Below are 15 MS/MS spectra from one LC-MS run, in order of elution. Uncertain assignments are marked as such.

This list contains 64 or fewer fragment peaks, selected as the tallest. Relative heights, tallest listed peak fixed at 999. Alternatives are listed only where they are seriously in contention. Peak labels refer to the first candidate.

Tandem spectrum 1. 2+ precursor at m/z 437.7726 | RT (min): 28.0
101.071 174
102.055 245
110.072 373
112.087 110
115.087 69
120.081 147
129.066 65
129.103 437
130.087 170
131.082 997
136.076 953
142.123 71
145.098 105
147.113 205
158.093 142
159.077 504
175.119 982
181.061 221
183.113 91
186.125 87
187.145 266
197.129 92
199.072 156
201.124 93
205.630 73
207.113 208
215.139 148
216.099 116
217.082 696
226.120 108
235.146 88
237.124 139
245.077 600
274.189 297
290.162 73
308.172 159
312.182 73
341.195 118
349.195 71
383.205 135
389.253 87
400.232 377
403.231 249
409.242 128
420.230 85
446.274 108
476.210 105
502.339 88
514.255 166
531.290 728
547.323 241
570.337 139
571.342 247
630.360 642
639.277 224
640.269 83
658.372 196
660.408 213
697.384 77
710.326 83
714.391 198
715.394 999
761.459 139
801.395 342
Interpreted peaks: y1 +K = 147.11 | y3 +K(cam)G = 389.25 | y4 +G = 446.27 | y5 +T = 547.32 | y6 +L = 660.41 | y7 +T = 761.46 | b2 +LT = 215.14 | y1-H2O = 129.10 | y1-NH3 = 130.09 | y2-H2O = 186.13 | b2-H2O = 197.13 | a2 = 187.15
Top candidate: LTLTGK(cam)GK [uncertain]

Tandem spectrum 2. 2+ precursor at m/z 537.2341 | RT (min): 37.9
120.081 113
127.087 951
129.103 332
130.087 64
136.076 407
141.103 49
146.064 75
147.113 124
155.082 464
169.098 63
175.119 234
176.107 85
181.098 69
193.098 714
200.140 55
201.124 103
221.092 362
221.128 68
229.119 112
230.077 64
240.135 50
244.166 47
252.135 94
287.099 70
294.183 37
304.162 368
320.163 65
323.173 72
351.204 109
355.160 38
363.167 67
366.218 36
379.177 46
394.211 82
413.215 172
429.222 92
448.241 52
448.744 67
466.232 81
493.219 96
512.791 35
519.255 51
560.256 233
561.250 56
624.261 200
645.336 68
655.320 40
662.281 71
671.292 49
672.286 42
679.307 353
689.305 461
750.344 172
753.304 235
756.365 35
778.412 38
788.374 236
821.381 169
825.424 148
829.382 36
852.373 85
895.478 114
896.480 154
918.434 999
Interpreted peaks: y1 +R = 175.12 | y3 +GM(ox) = 379.18 | y4 +N = 493.22 | y5 +M = 624.26 | y6 +E = 753.30 | y7 +V = 852.37 | b2 +GY = 221.09 | b3 +V = 320.16 | y4-CH4SO = 429.22 | y6-CH4SO = 689.31 | y7-CH4SO = 788.37 | a2 = 193.10 | Imm-Y = 136.08
Top candidate: GYVEMNGM(ox)R selected as M+1 [secure]

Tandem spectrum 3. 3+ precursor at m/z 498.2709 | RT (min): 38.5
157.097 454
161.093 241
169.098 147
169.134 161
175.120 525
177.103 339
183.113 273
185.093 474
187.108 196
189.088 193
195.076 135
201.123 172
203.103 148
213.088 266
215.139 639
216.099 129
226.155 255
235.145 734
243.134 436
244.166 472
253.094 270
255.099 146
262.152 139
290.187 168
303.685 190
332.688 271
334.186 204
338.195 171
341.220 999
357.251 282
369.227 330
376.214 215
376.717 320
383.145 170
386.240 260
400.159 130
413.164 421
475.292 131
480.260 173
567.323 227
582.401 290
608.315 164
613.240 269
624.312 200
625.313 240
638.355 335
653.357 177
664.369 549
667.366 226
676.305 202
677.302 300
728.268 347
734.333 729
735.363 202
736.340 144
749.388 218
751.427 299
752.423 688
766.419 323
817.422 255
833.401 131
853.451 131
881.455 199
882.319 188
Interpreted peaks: y2 +PK = 244.17 | y3 +P = 341.22 | y6 +PPE = 664.37 | y6++ = 332.69 | b2 +SP = 185.09 | y2-H2O = 226.16 | a2 = 157.10
Top candidate: SPVKPTM(ox)APPEPPK selected as M+1 [favoured]

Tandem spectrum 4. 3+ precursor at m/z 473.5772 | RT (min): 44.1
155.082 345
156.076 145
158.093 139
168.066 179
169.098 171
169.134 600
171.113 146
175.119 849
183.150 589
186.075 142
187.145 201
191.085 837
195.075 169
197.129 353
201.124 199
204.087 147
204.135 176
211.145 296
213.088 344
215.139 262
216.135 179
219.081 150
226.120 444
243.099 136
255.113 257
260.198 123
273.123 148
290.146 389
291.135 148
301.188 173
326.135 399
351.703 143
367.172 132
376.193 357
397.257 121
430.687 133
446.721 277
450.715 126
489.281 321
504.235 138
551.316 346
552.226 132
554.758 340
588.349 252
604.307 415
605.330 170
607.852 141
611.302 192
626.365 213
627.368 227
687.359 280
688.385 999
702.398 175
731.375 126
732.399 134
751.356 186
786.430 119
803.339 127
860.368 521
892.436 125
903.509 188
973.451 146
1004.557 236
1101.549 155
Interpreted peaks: y1 +R = 175.12 | y4 +GSG = 376.19 | y5 +L = 489.28 | y6 +D = 604.31 | y7 +K = 732.40 | y8 +C(cam) = 892.44 | y8++ = 446.72 | y9++ +D = 504.24 | y10++ +T = 554.76 | y11++ +L = 611.30 | b2 +VP = 197.13 | y1-NH3 = 158.09 | a2 = 169.13
Top candidate: VPLTDC(cam)KDLGSGR selected as M+1 [secure]

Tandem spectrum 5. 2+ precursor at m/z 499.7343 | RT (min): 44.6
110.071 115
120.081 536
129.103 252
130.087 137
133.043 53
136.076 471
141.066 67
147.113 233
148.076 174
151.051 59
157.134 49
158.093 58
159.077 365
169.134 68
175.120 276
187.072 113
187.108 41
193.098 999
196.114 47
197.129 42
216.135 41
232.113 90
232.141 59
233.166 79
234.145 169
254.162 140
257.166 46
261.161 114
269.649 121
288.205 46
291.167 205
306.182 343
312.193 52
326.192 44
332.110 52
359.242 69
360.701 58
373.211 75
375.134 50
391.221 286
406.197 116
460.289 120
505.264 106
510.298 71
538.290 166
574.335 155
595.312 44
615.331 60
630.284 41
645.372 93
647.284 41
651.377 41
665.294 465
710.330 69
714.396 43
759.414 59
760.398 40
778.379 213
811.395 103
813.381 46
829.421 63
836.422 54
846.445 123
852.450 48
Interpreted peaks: y1 +K = 147.11 | y2 +S = 234.15 | y5 +DFV = 595.31 | y7++ +TD = 406.20 | b2 +DA = 187.07 | y1-H2O = 129.10 | y1-NH3 = 130.09 | y2-H2O = 216.14 | a2 = 159.08 | TDD internal = 332.11 | Imm-F = 120.08
Top candidate: DATDDFVSK selected as M+1 [favoured]

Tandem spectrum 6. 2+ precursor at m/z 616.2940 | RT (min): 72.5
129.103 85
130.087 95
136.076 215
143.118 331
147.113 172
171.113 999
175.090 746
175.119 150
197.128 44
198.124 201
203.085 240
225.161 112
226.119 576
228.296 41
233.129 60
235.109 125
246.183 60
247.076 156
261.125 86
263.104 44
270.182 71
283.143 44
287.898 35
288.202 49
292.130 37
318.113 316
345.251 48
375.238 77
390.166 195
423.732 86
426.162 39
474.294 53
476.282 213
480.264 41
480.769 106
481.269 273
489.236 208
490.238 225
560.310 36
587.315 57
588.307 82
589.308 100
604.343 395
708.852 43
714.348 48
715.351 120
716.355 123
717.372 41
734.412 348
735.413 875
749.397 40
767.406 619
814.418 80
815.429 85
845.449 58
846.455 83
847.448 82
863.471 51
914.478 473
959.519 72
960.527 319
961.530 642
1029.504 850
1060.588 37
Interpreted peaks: y1 +R = 175.12 | y2 +L = 288.20 | y3 +S = 375.24 | y4 +T = 476.28 | y5 +Q = 604.34 | y6 +Y = 767.41 | y7 +F = 914.48 | y8 +D = 1029.50 | b2 +AM = 203.09 | b3 +D = 318.11 | y5-NH3 = 587.32 | y6-H2O = 749.40 | a2 = 175.09 | Imm-Y = 136.08
Top candidate: AMDFYQTSLR [secure]

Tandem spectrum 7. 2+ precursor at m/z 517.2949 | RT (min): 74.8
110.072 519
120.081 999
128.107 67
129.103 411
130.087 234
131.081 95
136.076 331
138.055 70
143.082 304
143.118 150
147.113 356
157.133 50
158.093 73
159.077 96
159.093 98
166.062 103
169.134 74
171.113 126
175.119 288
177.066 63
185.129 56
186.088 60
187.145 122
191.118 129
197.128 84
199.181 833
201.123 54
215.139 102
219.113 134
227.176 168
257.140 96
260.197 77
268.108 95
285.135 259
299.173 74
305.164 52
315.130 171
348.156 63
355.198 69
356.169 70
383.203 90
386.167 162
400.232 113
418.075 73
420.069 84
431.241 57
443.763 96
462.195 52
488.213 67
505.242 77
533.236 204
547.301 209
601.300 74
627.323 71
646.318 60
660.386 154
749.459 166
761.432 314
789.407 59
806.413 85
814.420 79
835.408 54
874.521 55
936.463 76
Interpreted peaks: y1 +R = 175.12 | y3 +PQ = 400.23 | y4 +F = 547.30 | y5 +L = 660.39 | y6 +T = 761.43 | y7 +I = 874.52 | b2 +SA = 159.08 | y1-NH3 = 158.09 | y3-NH3 = 383.20 | b4-H2O = 355.20 | a2 = 131.08 | Imm-F = 120.08
Top candidate: SAITLFPQR selected as M+1 [uncertain]; SAITIFPQR selected as M+1 [uncertain]
These differ only by I and L, which have the same mass.

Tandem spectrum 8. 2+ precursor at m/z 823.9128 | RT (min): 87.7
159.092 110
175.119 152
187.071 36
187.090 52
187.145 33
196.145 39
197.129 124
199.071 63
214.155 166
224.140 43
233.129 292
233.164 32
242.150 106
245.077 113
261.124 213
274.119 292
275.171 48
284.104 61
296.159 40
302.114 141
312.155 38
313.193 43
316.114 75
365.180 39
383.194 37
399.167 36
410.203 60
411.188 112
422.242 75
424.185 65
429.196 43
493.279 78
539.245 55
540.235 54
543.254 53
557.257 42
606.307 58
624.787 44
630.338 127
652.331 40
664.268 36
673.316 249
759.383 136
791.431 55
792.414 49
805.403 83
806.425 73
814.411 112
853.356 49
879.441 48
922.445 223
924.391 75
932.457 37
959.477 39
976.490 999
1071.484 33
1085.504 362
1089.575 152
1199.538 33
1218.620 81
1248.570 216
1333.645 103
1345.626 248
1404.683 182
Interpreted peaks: y1 +R = 175.12 | y5 = 606.31 | y8 +SSV = 879.44 | y9 +P = 976.49 | y10 +L = 1089.58 | y11 +E = 1218.62 | y12 +D = 1333.65 | y13 +A = 1404.68 | y14++ +L = 759.38 | b2 +QL = 242.15 | b5 +ADE = 557.26 | b2-H2O = 224.14 | b3-NH3 = 296.16 | b4-H2O = 410.20 | b4-NH3 = 411.19 | b5-H2O = 539.25 | b5-NH3 = 540.24 | b6-H2O = 652.33 | a2 = 214.16 | p-H2O++ = 814.41 | AD internal = 187.07 | DE internal = 245.08 | ADE internal = 316.11 | LADE internal = 429.20
Top candidate: QLADELPSSVASC(cam)LR selected as M+1 [secure]

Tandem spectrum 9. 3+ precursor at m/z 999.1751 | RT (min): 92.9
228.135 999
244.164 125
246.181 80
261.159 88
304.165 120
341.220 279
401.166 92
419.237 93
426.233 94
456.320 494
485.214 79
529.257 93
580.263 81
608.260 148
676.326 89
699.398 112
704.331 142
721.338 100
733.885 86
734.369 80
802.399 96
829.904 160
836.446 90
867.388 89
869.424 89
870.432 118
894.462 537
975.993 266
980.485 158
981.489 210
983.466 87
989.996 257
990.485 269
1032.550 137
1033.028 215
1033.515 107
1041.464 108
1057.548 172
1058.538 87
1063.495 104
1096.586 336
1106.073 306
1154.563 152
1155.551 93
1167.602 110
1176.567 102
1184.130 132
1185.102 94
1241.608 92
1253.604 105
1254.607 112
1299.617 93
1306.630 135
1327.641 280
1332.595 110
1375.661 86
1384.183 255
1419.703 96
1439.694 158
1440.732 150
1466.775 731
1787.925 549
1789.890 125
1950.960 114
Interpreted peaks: y2 +VK = 246.18 | y4 +PL = 456.32 | y6 +NE = 699.40 | y9 +PYH = 1096.59 | y10 +A = 1167.60 | y13 +PTT = 1466.78 | y13++ = 733.89 | y16 +PSH = 1787.93 | y16++ = 894.46 | y17 +Y = 1950.96 | y17++ = 975.99 | y18++ +L = 1032.55 | y19++ +F = 1106.07 | y21++ +GV = 1184.13 | y22++ +D = 1241.61 | y24++ +GD = 1327.64 | y25++ +L = 1384.18 | y26++ +I = 1440.73 | b2 +NI = 228.14 | b3 +L = 341.22 | y25-NH3++ = 1375.66 | b19-NH3++ = 990.00 | FL internal = 261.16 | GVF internal = 304.17 | LGDD internal = 401.17 | YPSH internal = 485.21
Top candidate: NILGDDGVFLYPSHPTTAPYHNEPLVK selected as M+1 [secure]

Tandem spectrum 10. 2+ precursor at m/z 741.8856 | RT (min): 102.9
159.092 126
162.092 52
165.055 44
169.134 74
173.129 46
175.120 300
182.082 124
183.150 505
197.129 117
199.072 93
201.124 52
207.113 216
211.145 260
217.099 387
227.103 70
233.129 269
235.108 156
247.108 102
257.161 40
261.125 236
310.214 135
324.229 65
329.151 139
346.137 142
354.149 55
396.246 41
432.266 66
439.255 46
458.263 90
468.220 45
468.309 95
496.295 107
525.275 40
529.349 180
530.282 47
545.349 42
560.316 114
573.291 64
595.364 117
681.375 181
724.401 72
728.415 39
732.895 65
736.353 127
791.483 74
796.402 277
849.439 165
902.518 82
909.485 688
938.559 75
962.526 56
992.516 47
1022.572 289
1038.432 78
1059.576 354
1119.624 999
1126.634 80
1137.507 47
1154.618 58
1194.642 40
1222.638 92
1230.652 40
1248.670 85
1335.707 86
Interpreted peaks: y4 = 458.26 | y5 +D = 573.29 | y6 +Y = 736.35 | y7 +L = 849.44 | y8 +I = 962.53 | y9 +P = 1059.58 | y10 +Y = 1222.64 | b2 +YP = 261.13 | a2 = 233.13
Top candidate: YPYPILYDTD(-h2o)LK [uncertain]; YPYPILYDT(-h2o)DLK [uncertain]; YPYPILYD(-h2o)TDLK [outside chance]
Positional isomers that this scan does not fully resolve.

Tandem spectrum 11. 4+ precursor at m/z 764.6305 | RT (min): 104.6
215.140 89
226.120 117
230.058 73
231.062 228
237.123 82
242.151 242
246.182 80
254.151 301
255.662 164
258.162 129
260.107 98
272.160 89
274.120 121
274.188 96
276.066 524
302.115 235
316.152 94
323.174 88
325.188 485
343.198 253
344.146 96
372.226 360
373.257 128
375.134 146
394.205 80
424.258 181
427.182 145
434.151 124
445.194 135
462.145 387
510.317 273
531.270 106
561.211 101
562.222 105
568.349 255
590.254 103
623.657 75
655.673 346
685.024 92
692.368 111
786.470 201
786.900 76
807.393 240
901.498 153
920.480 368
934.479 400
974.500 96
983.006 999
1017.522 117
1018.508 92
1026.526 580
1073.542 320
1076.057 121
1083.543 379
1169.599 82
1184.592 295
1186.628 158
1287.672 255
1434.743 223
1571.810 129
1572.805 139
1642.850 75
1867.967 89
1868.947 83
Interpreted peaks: y2 +VR = 274.19 | y3 +V = 373.26 | y4 +H = 510.32 | y4++ = 255.66 | y6 +YL = 786.47 | y7 +D = 901.50 | y9 +GD = 1073.54 | y10 +L = 1186.63 | y11 +T = 1287.67 | y12 +F = 1434.74 | y13 +H = 1571.81 | y14 +A = 1642.85 | y16 +PQ = 1867.97 | y16++ = 934.48 | y17++ +P = 983.01 | y17+++ = 655.67 | y18++ +S = 1026.53 | y19++ +V = 1076.06 | b3 +AVA = 242.15 | b4 +T = 343.20 | y10-NH3 = 1169.60 | y17-NH3++ = 974.50 | y18-H2O++ = 1017.52 | b4-H2O = 325.19 | b5-H2O = 424.26 | p+++ = 1018.51 | TL internal = 215.14 | PQ internal = 226.12 | DD internal = 231.06 | VAT-H2O internal = 254.15 | VC(cam) internal = 260.11 | VAT internal = 272.16 | DW-CO internal = 274.12 | C(cam)D internal = 276.07 | DW internal = 302.12 | PPQ internal = 323.17 | VC(cam)D internal = 375.13 | C(cam)DW internal = 462.15 | PPQAH internal = 531.27 | VC(cam)DW internal = 561.21 | y13 iso1 = 1572.81
Top candidate: AVATVC(cam)DWVSPPQAHFTLGDDYLHVVR selected as M+2 [secure]

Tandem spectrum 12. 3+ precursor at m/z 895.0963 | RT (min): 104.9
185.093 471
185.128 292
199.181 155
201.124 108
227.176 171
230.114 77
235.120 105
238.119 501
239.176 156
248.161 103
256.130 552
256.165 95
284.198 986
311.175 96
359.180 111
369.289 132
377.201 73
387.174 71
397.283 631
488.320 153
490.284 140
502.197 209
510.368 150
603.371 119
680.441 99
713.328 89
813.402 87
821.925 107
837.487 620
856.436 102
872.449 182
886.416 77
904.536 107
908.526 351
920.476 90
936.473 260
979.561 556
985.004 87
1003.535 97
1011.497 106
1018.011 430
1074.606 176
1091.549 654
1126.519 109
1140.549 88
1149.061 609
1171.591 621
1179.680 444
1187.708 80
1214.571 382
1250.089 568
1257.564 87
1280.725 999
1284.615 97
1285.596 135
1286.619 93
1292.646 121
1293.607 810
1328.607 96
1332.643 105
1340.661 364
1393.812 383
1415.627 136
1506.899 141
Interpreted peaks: y6 = 856.44 | y9 +PAF = 1171.59 | y10 +D = 1286.62 | y13++ +SLR = 821.93 | y14++ +T = 872.45 | y15++ +Q = 936.47 | y16++ +Y = 1018.01 | y17++ +F = 1091.55 | y18++ +D = 1149.06 | y19++ +M = 1214.57 | y20++ +A = 1250.09 | y21++ +S = 1293.61 | b2 +PS = 185.09 | b3 +A = 256.13 | b4 +M = 387.17 | b5 +D = 502.20 | y13-NH3++ = 813.40 | y18-NH3++ = 1140.55 | y21-H2O++ = 1284.62 | b3-H2O = 238.12 | SL internal = 201.12 | QT internal = 230.11
Top candidate: PSAMDFYQTSLRDPAFYQLYNR [secure]

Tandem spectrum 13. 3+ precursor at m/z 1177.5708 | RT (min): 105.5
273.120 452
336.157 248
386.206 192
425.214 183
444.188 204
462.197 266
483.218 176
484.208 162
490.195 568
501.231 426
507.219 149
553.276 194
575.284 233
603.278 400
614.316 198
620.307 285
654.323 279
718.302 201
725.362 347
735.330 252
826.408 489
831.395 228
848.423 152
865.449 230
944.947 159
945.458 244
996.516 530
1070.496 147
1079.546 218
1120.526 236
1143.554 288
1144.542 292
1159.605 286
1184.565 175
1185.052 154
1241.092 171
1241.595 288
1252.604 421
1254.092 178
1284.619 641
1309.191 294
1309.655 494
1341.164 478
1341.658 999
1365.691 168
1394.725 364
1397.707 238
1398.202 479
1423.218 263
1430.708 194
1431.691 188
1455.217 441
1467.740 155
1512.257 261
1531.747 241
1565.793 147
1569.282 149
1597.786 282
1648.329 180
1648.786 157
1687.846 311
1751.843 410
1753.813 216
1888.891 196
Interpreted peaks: y3 +SYR = 425.21 | y4 +Q = 553.28 | y5 +T = 654.32 | y6 +A = 725.36 | y7 +T = 826.41 | y9 +GL = 996.52 | y10 +M(ox) = 1143.55 | y13 +SSL = 1430.71 | y14 +T = 1531.75 | y16 +GY = 1751.84 | y17 +H = 1888.89 | y17++ = 944.95 | y20++ +TSY = 1120.53 | y21++ +Q = 1184.57 | y22++ +L = 1241.09 | y23++ +S = 1284.62 | y24++ +I = 1341.16 | y25++ +I = 1397.71 | y26++ +D = 1455.22 | b3 +AYT = 336.16 | b5 +GN = 507.22 | b6 +L = 620.31 | b7 +D = 735.33 | b8 +I = 848.42 | y16-CH4SO = 1687.85 | y25-CH4SO++ = 1365.69 | y26-CH4SO++ = 1423.22 | b5-NH3 = 490.20 | b6-NH3 = 603.28 | b7-NH3 = 718.30 | b8-NH3 = 831.40 | b22-NH3++ = 1185.05 | TGN internal = 273.12 | TGNL internal = 386.21 | y22++ iso1 = 1241.60 | y24++ iso1 = 1341.66 | y25++ iso1 = 1398.20
Top candidate: AYTGNLDIISLQTSYHGYTSSLM(ox)GLTATQSYR selected as M+2 [secure]

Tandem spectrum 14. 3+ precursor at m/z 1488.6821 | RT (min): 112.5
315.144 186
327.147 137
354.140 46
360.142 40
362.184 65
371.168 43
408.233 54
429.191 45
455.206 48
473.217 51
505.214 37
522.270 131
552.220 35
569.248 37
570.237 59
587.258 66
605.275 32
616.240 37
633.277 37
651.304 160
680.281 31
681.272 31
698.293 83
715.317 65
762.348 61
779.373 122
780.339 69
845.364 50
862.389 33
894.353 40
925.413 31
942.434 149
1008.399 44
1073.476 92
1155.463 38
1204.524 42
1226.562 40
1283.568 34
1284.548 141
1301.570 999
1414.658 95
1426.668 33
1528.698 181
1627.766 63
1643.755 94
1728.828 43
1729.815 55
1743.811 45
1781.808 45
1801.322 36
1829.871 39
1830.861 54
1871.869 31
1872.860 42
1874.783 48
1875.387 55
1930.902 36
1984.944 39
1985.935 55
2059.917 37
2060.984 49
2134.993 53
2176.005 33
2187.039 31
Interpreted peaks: y4 = 522.27 | y6 +QE = 779.37 | y7 +Y = 942.43 | y8 +M = 1073.48 | y9 +M = 1204.52 | y10 +P = 1301.57 | y11 +I = 1414.66 | y12 +N = 1528.70 | y13 +V = 1627.77 | y14 +T = 1728.83 | y15 +T = 1829.87 | b4 = 473.22 | b5 +N = 587.26 | b6 +Q = 715.32 | b7 +F = 862.39 | b15 = 1781.81 | y6-NH3 = 762.35 | y7-NH3 = 925.41 | y10-H2O = 1283.57 | y10-NH3 = 1284.55 | b3-H2O = 327.15 | b4-H2O = 455.21 | b5-H2O = 569.25 | b5-NH3 = 570.24 | b6-NH3 = 698.29 | b7-NH3 = 845.36 | WQ internal = 315.14 | PMM internal = 360.14 | QNQ internal = 371.17 | WQN internal = 429.19 | y15 iso1 = 1830.86
Top candidate: GTWQNQFDSISTMERPFYVDTETTVNIPMMYQENNFK selected as M+2 [favoured]; GTWQNQFDSISTMERPFYVDTETTVN(deam)IPMMYQENNFK selected as M+1 [outside chance]
Either deamidation, or the instrument picked a heavier isotope.

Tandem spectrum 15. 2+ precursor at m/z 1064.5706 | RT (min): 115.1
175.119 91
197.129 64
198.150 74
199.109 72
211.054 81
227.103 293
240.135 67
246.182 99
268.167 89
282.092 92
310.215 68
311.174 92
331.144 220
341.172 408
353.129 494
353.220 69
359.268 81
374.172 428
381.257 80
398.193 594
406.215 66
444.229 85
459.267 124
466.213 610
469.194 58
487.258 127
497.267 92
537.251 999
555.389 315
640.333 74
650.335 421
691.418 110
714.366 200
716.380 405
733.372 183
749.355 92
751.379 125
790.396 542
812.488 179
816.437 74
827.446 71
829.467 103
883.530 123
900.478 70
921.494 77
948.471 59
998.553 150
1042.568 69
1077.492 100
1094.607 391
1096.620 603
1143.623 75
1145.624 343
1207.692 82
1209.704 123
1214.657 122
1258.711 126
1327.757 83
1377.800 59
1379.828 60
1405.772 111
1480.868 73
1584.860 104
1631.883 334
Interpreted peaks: y6 = 640.33 | y8 +FI = 900.48 | y10 +AA = 1042.57 | y11 +T = 1143.62 | y12 +A = 1214.66 | y16 = 1584.86 | b3 +AVC(cam) = 331.14 | b4 +I = 444.23
Top candidate: AVC(cam)IVGSLIATAAFIASTFSK selected as M+1 [uncertain]

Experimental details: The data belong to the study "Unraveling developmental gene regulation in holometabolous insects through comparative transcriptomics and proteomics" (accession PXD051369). This one is from Bombyx mori. Conditions of this sample: material: whole animal; time: pupa, day 3 post-pupation; stage: pupa. Peptides were produced with trypsin as the protease. The measurements used Orbitrap Exploris 480 as the mass spectrometer and HCD for fragmentation.